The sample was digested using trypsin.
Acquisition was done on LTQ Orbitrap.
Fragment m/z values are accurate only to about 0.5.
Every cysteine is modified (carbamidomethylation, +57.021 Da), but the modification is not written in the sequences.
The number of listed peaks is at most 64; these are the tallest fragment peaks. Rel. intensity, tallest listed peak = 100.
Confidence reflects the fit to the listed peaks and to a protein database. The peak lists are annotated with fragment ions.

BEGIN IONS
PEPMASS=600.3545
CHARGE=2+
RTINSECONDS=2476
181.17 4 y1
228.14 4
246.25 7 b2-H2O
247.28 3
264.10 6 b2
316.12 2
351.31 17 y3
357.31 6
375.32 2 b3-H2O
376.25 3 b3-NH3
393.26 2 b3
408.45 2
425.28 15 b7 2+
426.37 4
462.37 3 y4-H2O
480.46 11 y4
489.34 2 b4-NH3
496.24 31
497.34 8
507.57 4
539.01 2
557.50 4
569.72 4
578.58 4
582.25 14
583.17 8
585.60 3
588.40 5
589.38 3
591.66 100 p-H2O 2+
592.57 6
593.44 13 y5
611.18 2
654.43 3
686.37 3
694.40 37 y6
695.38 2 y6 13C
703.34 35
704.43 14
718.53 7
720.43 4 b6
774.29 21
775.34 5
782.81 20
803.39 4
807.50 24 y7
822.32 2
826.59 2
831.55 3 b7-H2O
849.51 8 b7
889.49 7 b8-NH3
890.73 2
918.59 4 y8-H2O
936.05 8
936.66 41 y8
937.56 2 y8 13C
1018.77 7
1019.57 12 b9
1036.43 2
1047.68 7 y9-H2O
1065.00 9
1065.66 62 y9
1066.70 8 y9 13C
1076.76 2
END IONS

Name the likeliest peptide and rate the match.
K(+6)EELTLEGIR(+6) (prob. 99%)

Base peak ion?
That's p-H2O 2+ at m/z 591.66, in other words the whole peptide after loss of water.